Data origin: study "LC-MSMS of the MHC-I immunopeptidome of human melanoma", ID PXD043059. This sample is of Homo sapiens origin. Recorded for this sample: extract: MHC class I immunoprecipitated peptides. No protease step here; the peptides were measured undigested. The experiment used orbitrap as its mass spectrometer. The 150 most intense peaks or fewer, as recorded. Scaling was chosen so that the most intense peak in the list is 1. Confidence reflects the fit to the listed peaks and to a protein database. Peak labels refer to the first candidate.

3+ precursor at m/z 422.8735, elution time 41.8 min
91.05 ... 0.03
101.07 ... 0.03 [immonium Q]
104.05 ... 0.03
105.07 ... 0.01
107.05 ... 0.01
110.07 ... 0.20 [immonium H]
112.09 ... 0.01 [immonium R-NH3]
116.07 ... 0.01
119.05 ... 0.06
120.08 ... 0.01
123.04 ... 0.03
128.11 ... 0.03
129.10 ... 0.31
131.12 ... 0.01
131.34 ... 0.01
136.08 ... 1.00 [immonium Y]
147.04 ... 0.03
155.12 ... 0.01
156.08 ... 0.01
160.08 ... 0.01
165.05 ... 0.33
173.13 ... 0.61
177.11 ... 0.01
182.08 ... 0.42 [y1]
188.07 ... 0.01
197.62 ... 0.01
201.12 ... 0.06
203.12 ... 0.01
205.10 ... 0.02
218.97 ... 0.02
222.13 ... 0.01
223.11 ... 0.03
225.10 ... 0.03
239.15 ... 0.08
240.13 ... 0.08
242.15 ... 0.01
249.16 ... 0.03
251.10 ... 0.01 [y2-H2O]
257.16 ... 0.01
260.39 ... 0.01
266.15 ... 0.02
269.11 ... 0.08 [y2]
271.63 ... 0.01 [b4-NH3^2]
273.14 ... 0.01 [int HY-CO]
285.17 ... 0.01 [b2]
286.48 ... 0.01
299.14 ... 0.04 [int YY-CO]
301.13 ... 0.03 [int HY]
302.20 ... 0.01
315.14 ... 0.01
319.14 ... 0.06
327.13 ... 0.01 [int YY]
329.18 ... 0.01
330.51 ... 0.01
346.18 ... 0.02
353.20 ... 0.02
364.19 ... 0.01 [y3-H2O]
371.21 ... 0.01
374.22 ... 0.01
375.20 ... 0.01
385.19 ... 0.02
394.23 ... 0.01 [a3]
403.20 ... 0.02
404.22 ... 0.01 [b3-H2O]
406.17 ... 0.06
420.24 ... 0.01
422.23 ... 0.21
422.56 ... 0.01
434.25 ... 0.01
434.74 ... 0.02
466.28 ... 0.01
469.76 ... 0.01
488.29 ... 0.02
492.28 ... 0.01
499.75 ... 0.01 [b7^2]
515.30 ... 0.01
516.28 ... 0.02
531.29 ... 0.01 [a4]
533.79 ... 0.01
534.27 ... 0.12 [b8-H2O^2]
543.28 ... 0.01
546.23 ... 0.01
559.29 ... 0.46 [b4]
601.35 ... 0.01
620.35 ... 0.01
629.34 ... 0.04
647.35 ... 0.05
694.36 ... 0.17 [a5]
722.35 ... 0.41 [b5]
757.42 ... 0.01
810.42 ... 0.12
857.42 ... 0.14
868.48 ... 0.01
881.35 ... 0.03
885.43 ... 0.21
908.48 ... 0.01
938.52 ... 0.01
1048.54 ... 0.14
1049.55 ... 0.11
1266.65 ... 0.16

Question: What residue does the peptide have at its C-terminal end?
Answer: Residue: tyrosine (Y).

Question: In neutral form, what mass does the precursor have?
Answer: 1265.599 Da, i.e. (m/z − 1.00728) × 3.

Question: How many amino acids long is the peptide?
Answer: The peptide has 9 residues.

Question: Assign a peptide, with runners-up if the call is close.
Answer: RQHHYYLSY (confidence 0.99)
Likely co-fragmented peptide: SIQKYIKSHY, 3+, precursor 422.90. Ions: 201.12 [b2] | 319.14 [y2] | 329.18 [b3] | 406.17 [y3] | 647.35 [y5] | 810.42 [y6]